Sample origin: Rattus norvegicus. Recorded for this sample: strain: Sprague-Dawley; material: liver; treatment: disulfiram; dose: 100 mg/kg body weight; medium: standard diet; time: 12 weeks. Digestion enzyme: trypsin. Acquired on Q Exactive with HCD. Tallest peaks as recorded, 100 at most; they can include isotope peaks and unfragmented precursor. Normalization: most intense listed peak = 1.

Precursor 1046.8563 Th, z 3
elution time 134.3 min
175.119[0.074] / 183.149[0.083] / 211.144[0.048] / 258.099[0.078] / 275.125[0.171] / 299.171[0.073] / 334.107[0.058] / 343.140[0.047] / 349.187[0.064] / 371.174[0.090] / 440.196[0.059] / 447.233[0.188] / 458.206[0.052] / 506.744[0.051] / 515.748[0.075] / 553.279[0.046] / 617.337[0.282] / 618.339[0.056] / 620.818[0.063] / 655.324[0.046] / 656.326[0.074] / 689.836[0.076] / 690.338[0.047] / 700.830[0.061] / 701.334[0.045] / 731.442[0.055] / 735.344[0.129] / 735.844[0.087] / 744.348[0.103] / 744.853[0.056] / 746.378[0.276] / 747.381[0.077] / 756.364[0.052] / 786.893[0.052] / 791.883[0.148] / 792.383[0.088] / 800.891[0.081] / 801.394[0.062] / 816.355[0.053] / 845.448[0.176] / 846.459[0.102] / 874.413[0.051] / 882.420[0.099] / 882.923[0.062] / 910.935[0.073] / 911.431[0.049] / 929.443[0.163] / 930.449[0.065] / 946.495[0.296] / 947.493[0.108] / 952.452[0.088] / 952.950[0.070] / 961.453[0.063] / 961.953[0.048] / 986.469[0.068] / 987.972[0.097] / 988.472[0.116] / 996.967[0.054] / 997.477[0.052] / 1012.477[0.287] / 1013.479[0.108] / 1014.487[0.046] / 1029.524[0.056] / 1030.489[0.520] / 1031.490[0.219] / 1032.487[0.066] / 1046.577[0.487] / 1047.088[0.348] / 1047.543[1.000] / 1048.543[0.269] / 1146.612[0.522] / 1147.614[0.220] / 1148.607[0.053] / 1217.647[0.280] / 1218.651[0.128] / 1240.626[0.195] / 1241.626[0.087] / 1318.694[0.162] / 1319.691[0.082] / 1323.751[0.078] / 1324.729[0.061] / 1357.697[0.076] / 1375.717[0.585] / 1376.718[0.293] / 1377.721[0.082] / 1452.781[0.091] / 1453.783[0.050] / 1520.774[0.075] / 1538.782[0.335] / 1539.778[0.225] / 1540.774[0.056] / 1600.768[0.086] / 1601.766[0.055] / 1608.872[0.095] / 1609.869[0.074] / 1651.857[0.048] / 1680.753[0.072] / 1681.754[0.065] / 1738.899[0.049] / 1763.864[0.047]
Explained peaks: y(1) +R at 175.119, y(4) +GNT at 447.233, y(6) +GI at 617.337, y(7) +E at 746.378, y(8) +V at 845.448, y(9) +T at 946.495, y(11) +VT at 1146.612, y(12) +A at 1217.647, y(13) +T at 1318.694, y(14) +G at 1375.717, y(15) +Y at 1538.782, y(16) +L at 1651.857, y(17) +S at 1738.899, b(2) +HH at 275.125, b(6) at 656.326, b(7) +C(cam) at 816.355, b(8) +L at 929.443, b(9) +T at 1030.489, b(9) 2+ at 515.748, b(11) +PI at 1240.626, b(11) 2+ at 620.818, b(12) 2+ +C(cam) at 700.830, b(13) 2+ +S at 744.348, b(14) +L at 1600.768, b(14) 2+ at 800.891, b(15) 2+ +Y at 882.420, b(16) 2+ +G at 910.935, b(17) 2+ +T at 961.453, b(18) 2+ +A at 996.967, y(10)-H2O at 1029.524, y(14)-H2O at 1357.697, y(15)-H2O at 1520.774, b(9)-H2O at 1012.477, b(9)-H2O 2+ at 506.744, b(13)-H2O 2+ at 735.344, b(14)-H2O 2+ at 791.883, b(17)-H2O 2+ at 952.452, b(18)-H2O 2+ at 987.972, int. PI-CO at 183.149, int. PI at 211.144, int. PIC(cam) at 371.174, int. PIC(cam)S at 458.206, int. PVNAC(cam)L at 655.324, y(6) M+1 at 618.339, b(12) 2+ M+1 at 701.334, b(13)-H2O 2+ M+1 at 735.844, b(13) 2+ M+1 at 744.853, y(7) M+1 at 747.381, b(14)-H2O 2+ M+1 at 792.383, b(14) 2+ M+1 at 801.394, y(8) M+1 at 846.459, b(15) 2+ M+1 at 882.923, b(16) 2+ M+1 at 911.431, b(8) M+1 at 930.449, y(9) M+1 at 947.493, b(17)-H2O 2+ M+1 at 952.950, b(17) 2+ M+1 at 961.953, b(18)-H2O 2+ M+1 at 988.472, b(18) 2+ M+1 at 997.477, b(9)-H2O M+1 at 1013.479, b(9)-H2O M+2 at 1014.487, b(9) M+1 at 1031.490, b(9) M+2 at 1032.487, y(11) M+1 at 1147.614, y(12) M+1 at 1218.651, b(11) M+1 at 1241.626, y(13) M+1 at 1319.691, y(14) M+1 at 1376.718, y(14) M+2 at 1377.721, y(15) M+1 at 1539.778, y(15) M+2 at 1540.774, b(14) M+1 at 1601.766
Proposed peptide: HHPVNAC(cam)LTPIC(cam)SLYGTAVTTVEGIGNTR [high, 99%]
Modifications: carbamidomethylation on C7 and carbamidomethylation on C12
Theoretical neutral mass: 3137.5386 Da
Precursor error: +2.7 ppm
Bond coverage: 19 of 28
Source protein: Aldehyde oxidase 1 (Aox1, Q9Z0U5)
Organism: Rattus norvegicus
Order taken from the database: P3-A6, P10-I11, V19-T20, G24-I25, G26-T28